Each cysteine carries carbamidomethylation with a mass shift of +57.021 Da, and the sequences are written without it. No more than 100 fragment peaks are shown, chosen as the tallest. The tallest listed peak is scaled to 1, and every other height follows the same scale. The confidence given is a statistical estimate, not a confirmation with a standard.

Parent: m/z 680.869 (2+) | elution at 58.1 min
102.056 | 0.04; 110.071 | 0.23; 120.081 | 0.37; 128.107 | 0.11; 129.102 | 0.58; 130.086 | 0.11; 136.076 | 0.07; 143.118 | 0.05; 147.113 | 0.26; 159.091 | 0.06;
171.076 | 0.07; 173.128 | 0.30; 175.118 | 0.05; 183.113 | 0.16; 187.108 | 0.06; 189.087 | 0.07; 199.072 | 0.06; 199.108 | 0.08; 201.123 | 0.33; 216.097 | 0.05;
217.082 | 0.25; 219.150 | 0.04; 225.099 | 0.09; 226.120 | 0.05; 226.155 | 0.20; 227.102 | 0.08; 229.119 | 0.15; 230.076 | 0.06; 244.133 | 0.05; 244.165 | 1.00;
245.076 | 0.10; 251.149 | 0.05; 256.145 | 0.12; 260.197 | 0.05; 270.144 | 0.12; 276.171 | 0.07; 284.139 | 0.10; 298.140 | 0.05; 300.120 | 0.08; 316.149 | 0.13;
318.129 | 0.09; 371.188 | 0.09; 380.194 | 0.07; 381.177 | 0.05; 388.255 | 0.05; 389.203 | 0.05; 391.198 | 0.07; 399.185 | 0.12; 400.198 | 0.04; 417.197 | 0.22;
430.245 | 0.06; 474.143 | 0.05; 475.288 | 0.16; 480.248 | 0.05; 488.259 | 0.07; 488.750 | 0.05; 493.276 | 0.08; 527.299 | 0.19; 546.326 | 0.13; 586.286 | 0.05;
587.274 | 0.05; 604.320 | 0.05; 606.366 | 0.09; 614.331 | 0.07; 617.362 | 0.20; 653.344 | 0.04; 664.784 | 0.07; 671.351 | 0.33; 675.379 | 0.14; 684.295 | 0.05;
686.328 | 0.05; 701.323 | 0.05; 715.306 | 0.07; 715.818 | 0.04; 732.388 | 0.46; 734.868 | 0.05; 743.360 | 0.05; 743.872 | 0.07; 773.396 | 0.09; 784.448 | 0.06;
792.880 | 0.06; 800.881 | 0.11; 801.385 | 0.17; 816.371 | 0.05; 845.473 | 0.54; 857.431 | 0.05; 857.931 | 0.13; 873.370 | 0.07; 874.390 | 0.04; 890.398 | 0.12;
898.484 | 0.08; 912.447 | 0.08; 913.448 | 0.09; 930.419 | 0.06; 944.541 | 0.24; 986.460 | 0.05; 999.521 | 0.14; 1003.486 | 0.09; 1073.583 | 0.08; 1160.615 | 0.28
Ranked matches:
#1 VTSEVLDAASQLK (prob. 99%)
Calculated mass: 1359.7246 Da | Matched intensity: 40% | Bonds covered: 11 of 12 | From protein: D-isomer specific 2-hydroxyacid dehydrogenase, catalytic domain protein (PBR_1994, D8DWG1) | Measured neutral mass: 1359.723 Da | Order taken from the database: V1-T2
Marked peaks: imm(E) = 102.056, y1-H2O = 129.102, y1-NH3 = 130.086, y1 = 147.113, a2 = 173.128, b2-H2O = 183.113, b2 = 201.123, y2 = 260.197, b3-H2O = 270.144, internal SEV-H2O = 298.140, internal TSE-H2O = 300.120, internal SEV = 316.149, internal TSE = 318.129, y3 = 388.255, a4 = 389.203, b4-H2O = 399.185, b4 = 417.197, y4 = 475.288, y5 = 546.326, y6 = 617.362, y7 = 732.388, y8 = 845.473, y9 = 944.541, y10 = 1073.583, y11 = 1160.615
Probably co-isolated: FKDVNNDGIIDENDKTNIGSPWPK (4+), giving y2 = 244.165, b2 = 276.171, b3 = 391.198, y3 = 430.245, y4 = 527.299, y5 = 614.331, y6 = 671.351, b8 = 890.398, y9 = 999.521, b9 = 1003.486

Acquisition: The sample material stems from Segatella baroniae B14. Conditions of this sample: strain: B14; material: cells; medium: M2-B. Protease: trypsin. Recorded with HCD fragmentation (instrument: Q Exactive HF).